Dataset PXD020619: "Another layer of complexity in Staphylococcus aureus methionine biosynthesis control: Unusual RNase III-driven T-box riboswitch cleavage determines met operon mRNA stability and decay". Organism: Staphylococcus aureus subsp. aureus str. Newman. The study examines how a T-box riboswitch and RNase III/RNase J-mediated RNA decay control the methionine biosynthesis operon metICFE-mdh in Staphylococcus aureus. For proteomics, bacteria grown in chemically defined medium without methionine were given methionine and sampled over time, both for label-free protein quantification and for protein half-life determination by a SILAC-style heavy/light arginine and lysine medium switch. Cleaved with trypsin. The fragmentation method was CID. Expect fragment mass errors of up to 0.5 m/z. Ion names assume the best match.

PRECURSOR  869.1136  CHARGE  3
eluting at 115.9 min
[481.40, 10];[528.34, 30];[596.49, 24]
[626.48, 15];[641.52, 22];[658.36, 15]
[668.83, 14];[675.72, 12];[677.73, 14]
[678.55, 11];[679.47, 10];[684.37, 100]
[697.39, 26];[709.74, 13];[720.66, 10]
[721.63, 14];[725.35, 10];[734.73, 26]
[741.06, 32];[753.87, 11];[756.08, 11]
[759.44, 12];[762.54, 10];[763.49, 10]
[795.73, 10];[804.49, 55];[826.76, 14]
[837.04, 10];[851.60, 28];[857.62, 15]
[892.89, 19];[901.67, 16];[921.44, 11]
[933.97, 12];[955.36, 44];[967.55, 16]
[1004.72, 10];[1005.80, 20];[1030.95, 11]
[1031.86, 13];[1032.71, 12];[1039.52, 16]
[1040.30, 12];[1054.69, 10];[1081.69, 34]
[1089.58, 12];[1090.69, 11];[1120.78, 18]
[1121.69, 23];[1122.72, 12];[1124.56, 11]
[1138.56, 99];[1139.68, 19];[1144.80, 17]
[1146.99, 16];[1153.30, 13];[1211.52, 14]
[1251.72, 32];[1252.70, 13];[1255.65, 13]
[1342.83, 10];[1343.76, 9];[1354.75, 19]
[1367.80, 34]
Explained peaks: nothing assigned
Top hit: unidentified
Precursor neutral mass: 2604.319 Da